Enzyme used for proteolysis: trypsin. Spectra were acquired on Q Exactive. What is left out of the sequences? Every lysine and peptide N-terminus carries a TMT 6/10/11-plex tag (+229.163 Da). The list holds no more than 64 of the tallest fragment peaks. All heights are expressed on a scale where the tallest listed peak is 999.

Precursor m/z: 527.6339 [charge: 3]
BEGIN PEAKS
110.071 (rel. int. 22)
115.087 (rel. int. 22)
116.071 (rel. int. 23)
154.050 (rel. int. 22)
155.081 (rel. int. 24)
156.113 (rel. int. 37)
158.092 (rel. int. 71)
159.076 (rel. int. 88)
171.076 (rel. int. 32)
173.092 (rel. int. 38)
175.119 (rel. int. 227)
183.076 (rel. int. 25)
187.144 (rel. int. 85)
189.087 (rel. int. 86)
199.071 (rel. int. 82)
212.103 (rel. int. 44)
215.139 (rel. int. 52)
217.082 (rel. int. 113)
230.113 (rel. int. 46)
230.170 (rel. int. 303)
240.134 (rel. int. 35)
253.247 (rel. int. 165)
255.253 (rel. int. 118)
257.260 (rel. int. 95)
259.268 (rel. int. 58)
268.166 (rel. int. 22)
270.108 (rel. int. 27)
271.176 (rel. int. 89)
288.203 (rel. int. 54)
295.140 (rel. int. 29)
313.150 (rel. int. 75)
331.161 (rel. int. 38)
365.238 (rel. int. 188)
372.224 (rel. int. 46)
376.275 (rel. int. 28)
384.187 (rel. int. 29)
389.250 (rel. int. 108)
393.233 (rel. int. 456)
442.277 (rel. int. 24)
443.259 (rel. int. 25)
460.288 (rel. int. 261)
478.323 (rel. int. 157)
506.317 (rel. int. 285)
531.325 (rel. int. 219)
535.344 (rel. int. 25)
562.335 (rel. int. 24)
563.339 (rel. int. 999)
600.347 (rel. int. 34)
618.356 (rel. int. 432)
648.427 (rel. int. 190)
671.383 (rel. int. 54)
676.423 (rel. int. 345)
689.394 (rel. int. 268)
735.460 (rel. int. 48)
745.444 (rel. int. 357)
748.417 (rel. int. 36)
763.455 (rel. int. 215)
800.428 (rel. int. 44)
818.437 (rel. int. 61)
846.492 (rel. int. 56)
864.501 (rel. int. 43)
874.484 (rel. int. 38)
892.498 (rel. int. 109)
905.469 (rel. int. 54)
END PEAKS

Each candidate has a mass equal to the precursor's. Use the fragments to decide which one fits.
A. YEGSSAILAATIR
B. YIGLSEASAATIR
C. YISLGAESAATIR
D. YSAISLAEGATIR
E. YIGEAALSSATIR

Final answer: B, YIGLSEASAATIR. Matched b and y ion counts: 6 for A, 15 for B, 10 for C, 6 for D and 7 for E.

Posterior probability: 0.99
Annotation: 155.081 (internal AT-H2O); 158.092 (y1-NH3); 159.076 (internal AS); 173.092 (internal AT); 175.119 (y1); 187.144 (internal TI-CO); 189.087 (internal SE-CO); 199.071 (internal SE-H2O); 212.103 (internal ASA-H2O); 215.139 (internal TI); 217.082 (internal SE); 230.113 (internal ASA); 230.170 (cleaved tag); 271.176 (y2-NH3); 288.203 (y2); 331.161 (internal SAAT); 365.238 (a1); 372.224 (y3-NH3); 389.250 (y3); 393.233 (b1); 442.277 (y4-H2O); 443.259 (y4-NH3); 460.288 (y4); 478.323 (a2); 506.317 (b2); 531.325 (y5); 535.344 (a3); 563.339 (b3); 600.347 (y6-H2O); 618.356 (y6); 648.427 (a4); 671.383 (y7-H2O); 676.423 (b4); 689.394 (y7); 735.460 (a5); 745.444 (b5-H2O); 763.455 (b5); 800.428 (y8-H2O); 818.437 (y8); 864.501 (a6); 874.484 (b6-H2O); 892.498 (b6); 905.469 (y9)